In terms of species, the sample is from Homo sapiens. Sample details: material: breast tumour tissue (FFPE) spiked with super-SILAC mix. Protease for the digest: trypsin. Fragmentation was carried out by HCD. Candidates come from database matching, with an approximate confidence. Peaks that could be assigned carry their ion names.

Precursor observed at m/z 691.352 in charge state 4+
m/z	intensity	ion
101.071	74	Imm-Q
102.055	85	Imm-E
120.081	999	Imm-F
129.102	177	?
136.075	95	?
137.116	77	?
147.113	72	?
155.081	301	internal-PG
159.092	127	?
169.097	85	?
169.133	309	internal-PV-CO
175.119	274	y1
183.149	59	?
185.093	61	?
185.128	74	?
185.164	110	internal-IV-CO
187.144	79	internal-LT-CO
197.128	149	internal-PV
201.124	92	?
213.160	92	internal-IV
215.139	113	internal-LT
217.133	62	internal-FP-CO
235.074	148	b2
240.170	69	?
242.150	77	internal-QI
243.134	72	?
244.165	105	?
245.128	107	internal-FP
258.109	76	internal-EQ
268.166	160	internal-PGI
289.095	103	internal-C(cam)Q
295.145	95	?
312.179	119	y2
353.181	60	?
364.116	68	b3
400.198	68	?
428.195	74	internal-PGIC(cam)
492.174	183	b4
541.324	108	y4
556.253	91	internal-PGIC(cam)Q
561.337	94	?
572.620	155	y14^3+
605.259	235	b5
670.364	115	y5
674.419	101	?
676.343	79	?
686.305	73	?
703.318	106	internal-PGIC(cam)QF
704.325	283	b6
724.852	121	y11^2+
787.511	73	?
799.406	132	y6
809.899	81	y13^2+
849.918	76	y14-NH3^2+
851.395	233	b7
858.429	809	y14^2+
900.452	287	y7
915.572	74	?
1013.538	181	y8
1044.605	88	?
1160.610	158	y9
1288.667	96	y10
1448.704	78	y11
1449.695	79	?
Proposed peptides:
* SM(ox)EQIVFPVPGIC(cam)QFLTEETKHR - 99%
Modified residues: oxidation on M2 and carbamidomethylation on C13 | Elemental formula: C122H192N32O37S2 | Theoretical neutral mass: 2761.3568 Da | Intensity explained: 78% | Cleavages seen: 18 of 22 | Protein match: Inositol 1,4,5-trisphosphate-gated calcium channel ITPR3 (ITPR3, Q14573) | Residues: 2132-2154 | Neutral mass: 2761.379 Da | Order not fixed by the main ion series: S1-M2, P8-V9, G11-I12, T20-K21